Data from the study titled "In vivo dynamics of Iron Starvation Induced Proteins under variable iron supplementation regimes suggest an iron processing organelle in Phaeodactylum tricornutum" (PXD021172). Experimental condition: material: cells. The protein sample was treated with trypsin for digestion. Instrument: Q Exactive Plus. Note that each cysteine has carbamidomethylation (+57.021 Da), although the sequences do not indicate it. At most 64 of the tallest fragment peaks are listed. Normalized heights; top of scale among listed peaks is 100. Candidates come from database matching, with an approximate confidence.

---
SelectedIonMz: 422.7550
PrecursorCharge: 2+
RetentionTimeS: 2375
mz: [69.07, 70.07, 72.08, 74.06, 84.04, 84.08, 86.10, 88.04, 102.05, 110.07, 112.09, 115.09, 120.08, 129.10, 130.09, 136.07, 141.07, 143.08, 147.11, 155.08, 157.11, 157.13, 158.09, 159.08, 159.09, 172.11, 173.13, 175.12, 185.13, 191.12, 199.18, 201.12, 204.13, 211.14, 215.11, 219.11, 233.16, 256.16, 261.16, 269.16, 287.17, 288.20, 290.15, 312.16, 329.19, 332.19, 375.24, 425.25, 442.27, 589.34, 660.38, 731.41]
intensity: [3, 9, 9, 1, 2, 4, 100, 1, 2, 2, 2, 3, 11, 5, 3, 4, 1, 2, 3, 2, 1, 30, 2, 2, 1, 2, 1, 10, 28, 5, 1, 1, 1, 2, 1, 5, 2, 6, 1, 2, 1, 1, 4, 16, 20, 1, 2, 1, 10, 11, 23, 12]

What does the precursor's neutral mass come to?
843.495 Da; that is (m/z − 1.00728) times 2.

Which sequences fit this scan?
IAAFLPGR, probability 0.99

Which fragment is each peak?
86.10 (imm(L/I)); 157.13 (a2); 185.13 (b2); 660.38 (y6); 329.19 (y3); 312.16 (y3-17); 731.41 (y7); 589.34 (y5); 120.08 (imm(F)); 442.27 (y4); 175.12 (y1); 70.07 (imm(P)); 256.16 (b3); 219.11 (AF internal); 191.12 (AF-28 internal); 290.15 (AAF internal); 115.09 (AA-28 internal); 158.09 (y1-17); 112.09 (imm(R-17)); 233.16 (FL-28 internal); 143.08 (AA internal); 211.14 (LP internal); 155.08 (PG internal); 425.25 (y4-17); 261.16 (FL internal); 332.19 (AFL internal); 157.11 (y1-18); 215.11 (y2-17)

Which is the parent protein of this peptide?
Uncharacterized protein (PHATRDRAFT_15516, B7G9A5), residues 26 to 33.

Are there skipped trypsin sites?
Zero missed sites.